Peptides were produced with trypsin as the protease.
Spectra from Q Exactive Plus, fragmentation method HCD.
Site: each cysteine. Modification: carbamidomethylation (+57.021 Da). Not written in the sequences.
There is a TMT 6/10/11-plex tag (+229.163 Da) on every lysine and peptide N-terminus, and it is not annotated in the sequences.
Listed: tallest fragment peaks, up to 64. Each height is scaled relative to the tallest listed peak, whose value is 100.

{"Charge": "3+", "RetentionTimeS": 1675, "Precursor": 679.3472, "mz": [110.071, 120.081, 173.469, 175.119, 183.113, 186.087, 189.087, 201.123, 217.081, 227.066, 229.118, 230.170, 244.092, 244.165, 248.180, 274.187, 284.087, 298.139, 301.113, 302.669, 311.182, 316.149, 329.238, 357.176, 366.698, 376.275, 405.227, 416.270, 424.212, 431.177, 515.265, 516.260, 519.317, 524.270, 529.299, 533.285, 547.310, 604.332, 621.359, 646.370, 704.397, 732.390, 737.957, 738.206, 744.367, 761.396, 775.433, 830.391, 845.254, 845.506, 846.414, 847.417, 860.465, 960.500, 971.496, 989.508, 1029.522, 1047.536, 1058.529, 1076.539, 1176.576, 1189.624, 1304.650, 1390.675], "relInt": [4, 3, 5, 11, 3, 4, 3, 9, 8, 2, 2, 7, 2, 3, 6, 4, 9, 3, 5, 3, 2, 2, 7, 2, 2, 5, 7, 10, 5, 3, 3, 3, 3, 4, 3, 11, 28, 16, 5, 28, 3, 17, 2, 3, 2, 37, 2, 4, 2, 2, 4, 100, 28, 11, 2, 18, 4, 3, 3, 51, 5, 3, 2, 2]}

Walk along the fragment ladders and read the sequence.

Precursor m/z 679.3472, charge 3+, neutral mass 2035.020 Da.

From the C-terminus, the y series, with water plus one proton (19.018) as its origin:
y1 175.119: +156.101 = R
y2 274.187: +99.068 = V
y3 405.227: +131.040 = M
y4 533.285: +128.058 = Q
y5 646.370: +113.085 = L/I
y6 761.396: +115.026 = D
y7 860.465: +99.069 = V
y8 989.508: +129.043 = E
y9 1076.539: +87.031 = S
y10 1189.624: +113.085 = L/I
y11 1304.650: +115.026 = D
From the last y ion to the intact peptide (MH+): 731.38 = an unresolved gap

b series, N-terminal residue first, counted from a proton (1.007):
b1 329.238: +328.231 = V with the terminal +229.16
b2 416.270: +87.032 = S
b3 547.310: +131.040 = M
b4 604.332: +57.022 = G
b5 732.390: +128.058 = Q
b6 847.417: +115.027 = D
b7 960.500: +113.083 = L/I
b8 1047.536: +87.036 = S
b9 1176.576: +129.040 = E
b11 1390.675: +214.099 = possibly D + V (order not shown)

The peptide assignment is VSMGQDISEVDLQMVR, for which the calculated mass is 2035.028 Da. These steps cannot tell L from I.

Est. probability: 99%
What each peak is: 175.119 [y1+], 274.187 [y2+], 405.227 [y3+], 533.285 [y4+], 646.370 [y5+], 761.396 [y6+], 860.465 [y7+], 989.508 [y8+], 1076.539 [y9+], 1189.624 [y10+], 1304.650 [y11+], 329.238 [b1+], 416.270 [b2+], 547.310 [b3+], 604.332 [b4+], 732.390 [b5+], 847.417 [b6+], 960.500 [b7+], 1047.536 [b8+], 1176.576 [b9+], 1390.675 [b11+], 516.260 [y4-NH3+], 744.367 [y6-NH3+], 971.496 [y8-H2O+], 1058.529 [y9-H2O+], 529.299 [b3-H2O+], 830.391 [b6-NH3+], 1029.522 [b8-H2O+], 519.317 [a3+], 704.397 [a5+], 183.113 [internal IS-H2O], 186.087 [internal GQ], 189.087 [internal SE-CO], 201.123 [internal IS], 217.081 [internal SE], 229.118 [internal DI], 244.092 [internal QD], 298.139 [internal DIS-H2O], 301.113 [internal GQD], 316.149 [internal DIS], 357.176 [internal QDI], 431.177 [internal SEVD], 230.170 [whole tag]